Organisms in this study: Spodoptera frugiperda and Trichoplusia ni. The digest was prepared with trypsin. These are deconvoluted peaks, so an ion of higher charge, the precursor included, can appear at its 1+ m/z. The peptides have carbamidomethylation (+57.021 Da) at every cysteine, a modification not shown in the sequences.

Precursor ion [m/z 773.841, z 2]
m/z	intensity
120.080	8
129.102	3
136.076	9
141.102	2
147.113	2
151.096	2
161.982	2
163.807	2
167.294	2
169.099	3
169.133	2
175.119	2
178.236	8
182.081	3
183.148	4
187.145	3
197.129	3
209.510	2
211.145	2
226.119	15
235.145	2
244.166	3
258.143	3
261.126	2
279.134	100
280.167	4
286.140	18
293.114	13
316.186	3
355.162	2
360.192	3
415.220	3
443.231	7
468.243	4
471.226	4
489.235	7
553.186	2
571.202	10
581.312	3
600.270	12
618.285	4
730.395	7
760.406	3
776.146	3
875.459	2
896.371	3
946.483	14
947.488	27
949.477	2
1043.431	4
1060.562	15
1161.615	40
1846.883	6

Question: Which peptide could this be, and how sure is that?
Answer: EPVYEYDFPQPY
Conf.: confident, 99%

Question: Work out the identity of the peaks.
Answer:
imm(F)	120.080
imm(Y)	136.076
y1	182.081
y2	279.134
internal-PVY	360.192
b4-H2O	471.226
b4	489.235
internal-YEYD	571.202
b5-H2O	600.270
b5	618.285
b7	896.371
b8	1043.431

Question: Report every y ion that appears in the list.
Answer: y1 and y2.

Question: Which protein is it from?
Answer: Large ribosomal subunit protein mL38 (LOC113497271, A0A7E5VW88, Trichoplusia ni), residues 302 to 313.

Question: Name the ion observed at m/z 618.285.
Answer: The peak at m/z 618.285 is b5: the first 5 residues (EPVYE), charge 1+.